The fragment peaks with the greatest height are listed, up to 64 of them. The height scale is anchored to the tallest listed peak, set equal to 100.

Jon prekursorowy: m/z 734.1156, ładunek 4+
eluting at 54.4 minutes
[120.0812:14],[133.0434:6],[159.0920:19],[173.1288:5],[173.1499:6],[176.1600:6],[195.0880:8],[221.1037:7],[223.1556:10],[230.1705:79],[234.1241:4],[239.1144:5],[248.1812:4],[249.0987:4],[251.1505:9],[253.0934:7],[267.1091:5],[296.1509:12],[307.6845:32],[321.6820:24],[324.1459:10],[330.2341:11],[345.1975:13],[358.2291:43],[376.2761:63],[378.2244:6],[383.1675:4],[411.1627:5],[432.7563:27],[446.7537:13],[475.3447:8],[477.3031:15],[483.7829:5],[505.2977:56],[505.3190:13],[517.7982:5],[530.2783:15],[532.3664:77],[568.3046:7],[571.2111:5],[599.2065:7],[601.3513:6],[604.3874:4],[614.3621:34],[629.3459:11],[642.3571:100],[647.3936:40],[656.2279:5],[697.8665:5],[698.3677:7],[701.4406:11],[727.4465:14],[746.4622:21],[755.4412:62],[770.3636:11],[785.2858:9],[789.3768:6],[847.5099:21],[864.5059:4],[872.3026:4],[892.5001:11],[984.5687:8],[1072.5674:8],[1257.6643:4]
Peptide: (tmt)-QFHLHWGSSDDHGSEHTVDGVK(tmt)
Certainty: secure, 99%
Mods: a TMT 6/10/11-plex tag on the N-terminus and a TMT 6/10/11-plex tag on K22; Monoisotopic mass: 2932.4258 Da; Backbone bonds with an ion: 15 of 21; Organism: Mus musculus; Observed mass: 2932.433 Da; Residues the ladder does not order: W6-G7, S8-D11, G13-E15
Labelled peaks:
120.0812 immonium F
159.0920 immonium W
195.0880 internal HG
221.1037 internal HT-H2O
223.1556 internal HL-CO
230.1705 cleaved tag
239.1144 internal HT
249.0987 internal EH-H2O
251.1505 internal HL
253.0934 internal DH
267.1091 internal EH
296.1509 internal HW-CO
321.6820 b3++
324.1459 internal HW
330.2341 a1
358.2291 b1
376.2761 y1
378.2244 b4++
411.1627 internal HGSE
446.7537 b5++
475.3447 y2
477.3031 a2
483.7829 y7-H2O++
505.2977 b2
532.3664 y3
568.3046 b7++
614.3621 a3
642.3571 b3
647.3936 y4
697.8665 y11++
698.3677 y11++ M+1
727.4465 a4
746.4622 y5
755.4412 b4
770.3636 b11++
847.5099 y6
864.5059 a5
892.5001 b5
984.5687 y7
1257.6643 y10

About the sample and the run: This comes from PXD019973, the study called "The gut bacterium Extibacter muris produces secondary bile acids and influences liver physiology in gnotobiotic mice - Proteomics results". The specimen is from Mus musculus. Conditions of this sample: material: liver. Enzyme: trypsin. These spectra were measured on Q Exactive HF.